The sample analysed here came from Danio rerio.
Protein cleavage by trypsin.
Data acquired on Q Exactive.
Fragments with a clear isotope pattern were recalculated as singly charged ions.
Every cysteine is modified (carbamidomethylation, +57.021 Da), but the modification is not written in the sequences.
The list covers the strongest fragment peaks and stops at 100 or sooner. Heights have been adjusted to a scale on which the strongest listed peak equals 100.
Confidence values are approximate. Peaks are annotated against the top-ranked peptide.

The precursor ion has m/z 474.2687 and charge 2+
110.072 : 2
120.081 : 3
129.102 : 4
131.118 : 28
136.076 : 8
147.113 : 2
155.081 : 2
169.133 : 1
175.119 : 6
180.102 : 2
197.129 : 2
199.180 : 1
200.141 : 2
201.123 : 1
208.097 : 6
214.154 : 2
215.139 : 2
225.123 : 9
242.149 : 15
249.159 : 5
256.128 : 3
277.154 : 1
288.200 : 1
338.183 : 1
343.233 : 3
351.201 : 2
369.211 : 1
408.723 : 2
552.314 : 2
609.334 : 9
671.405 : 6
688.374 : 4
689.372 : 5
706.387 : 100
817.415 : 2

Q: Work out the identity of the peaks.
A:
  175.119 y1 +R
  338.183 y2 +Y
  552.314 y4 +TL
  609.334 y5 +G
  706.387 y6 +P
  242.149 b2 +LQ
  688.374 y6-H2O
  817.415 y7-NH3
  408.723 y7-H2O++
  225.123 b2-NH3
  214.154 a2
  155.081 internal-PG
  197.129 internal-TL-H2O
  215.139 internal-TL
  249.159 internal-LY-CO
  256.128 internal-PGT
  277.154 internal-LY
  369.211 internal-PGTL
  136.076 imm. Y

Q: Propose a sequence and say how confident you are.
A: LQPGTLYR 99%

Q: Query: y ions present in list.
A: y1, y2, y4, y5 and y6.

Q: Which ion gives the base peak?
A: m/z 706.387 is identified as y6, representing the last 6 residues (PGTLYR), charge 1+.

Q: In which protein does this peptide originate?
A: Fibronectin (fn1b, A2CEW3), residues 969 to 976 (other genes whose proteins hold it: 1).

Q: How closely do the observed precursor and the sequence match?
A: The calculated m/z is 474.2691, so the error is -0.8 ppm.